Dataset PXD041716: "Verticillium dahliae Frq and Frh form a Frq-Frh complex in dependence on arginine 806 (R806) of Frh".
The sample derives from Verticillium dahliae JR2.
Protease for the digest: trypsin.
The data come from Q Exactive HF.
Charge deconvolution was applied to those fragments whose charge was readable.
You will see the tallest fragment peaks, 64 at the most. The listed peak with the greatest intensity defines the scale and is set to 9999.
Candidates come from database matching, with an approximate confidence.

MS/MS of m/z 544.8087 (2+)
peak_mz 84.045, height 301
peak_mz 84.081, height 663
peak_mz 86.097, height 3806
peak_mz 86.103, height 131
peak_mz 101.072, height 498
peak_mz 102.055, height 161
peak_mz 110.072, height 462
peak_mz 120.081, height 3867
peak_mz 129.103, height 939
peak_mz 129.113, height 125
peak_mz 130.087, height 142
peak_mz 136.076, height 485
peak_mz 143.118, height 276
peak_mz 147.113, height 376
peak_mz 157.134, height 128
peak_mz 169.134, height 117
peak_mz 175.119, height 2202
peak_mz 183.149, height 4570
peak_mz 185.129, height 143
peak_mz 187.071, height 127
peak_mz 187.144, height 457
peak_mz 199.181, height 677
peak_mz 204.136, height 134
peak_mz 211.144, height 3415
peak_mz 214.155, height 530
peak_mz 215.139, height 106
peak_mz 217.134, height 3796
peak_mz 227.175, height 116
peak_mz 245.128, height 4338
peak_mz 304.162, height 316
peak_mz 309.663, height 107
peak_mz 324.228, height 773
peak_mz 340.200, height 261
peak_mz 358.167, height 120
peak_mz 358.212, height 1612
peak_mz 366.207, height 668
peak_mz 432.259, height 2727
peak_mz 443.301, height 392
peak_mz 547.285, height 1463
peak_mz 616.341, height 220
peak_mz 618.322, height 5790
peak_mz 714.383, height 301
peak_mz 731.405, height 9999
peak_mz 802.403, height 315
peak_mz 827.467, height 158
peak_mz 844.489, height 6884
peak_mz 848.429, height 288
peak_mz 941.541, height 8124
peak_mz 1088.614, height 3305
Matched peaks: 84.045 E-18 immonium; 84.081 K-17 immonium; 86.097 L/I immonium; 102.055 E immonium; 120.081 F immonium; 129.113 R immonium; 157.134 int IA-28; 175.119 y1; 183.149 int PI-28; 185.129 int IA; 187.071 int AD; 199.181 int II-28; 211.144 int PI; 217.134 a2; 227.175 int II; 245.128 b2; 304.162 y2; 309.663 y5(2+); 324.228 int PII; 340.200 b3-18; 358.212 b3; 366.207 y6(2+); 432.259 y3; 547.285 y4; 618.322 y5; 714.383 y6-17; 731.405 y6; 827.467 y7-17; 844.489 y7; 941.541 y8; 1088.614 p
Potential peptides:
1. FPIIADKER (confidence 99%)
Theoretical neutral mass: 1087.6026 Da; Mass error: +0.2 ppm; Bond coverage: 8 of 8; Source protein: Thioredoxin domain-containing protein (BJF96_g930, A0A2J8EDF3); Organism: Verticillium dahliae; Order not shown by the fragments: none